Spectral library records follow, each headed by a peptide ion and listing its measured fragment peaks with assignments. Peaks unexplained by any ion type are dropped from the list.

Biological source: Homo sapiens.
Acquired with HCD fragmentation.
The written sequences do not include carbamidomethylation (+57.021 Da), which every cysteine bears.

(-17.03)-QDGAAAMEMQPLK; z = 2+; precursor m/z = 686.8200
productMz=426.162 rel_int=1.00 assignment=b5
productMz=355.125 rel_int=0.94 assignment=b4
productMz=357.250 rel_int=0.58 assignment=y3
productMz=497.198 rel_int=0.57 assignment=b6
productMz=876.431 rel_int=0.57 assignment=y7
productMz=947.469 rel_int=0.41 assignment=y8
productMz=745.392 rel_int=0.38 assignment=y6
productMz=327.130 rel_int=0.31 assignment=a4
productMz=284.088 rel_int=0.22 assignment=b3
productMz=616.350 rel_int=0.19 assignment=y5
productMz=147.113 rel_int=0.16 assignment=y1
productMz=1018.507 rel_int=0.12 assignment=y9
productMz=468.284 rel_int=0.10 assignment=y4-NH3
productMz=398.165 rel_int=0.09 assignment=a5
productMz=129.102 rel_int=0.09 assignment=y1-H2O
productMz=757.285 rel_int=0.08 assignment=b8
productMz=628.240 rel_int=0.08 assignment=b7
productMz=130.086 rel_int=0.08 assignment=y1-NH3
productMz=485.308 rel_int=0.07 assignment=y4
productMz=408.152 rel_int=0.06 assignment=b5-H2O
productMz=467.297 rel_int=0.06 assignment=y4-H2O
productMz=727.380 rel_int=0.05 assignment=y6-H2O
productMz=337.114 rel_int=0.05 assignment=b4-H2O
productMz=260.197 rel_int=0.04 assignment=y2
productMz=211.144 rel_int=0.04 assignment=internal PL
productMz=183.149 rel_int=0.04 assignment=internal PL-CO
productMz=261.091 rel_int=0.03 assignment=internal ME
productMz=227.067 rel_int=0.03 assignment=b2
productMz=256.092 rel_int=0.03 assignment=a3
productMz=479.189 rel_int=0.03 assignment=b6-H2O
Reliability: 0.90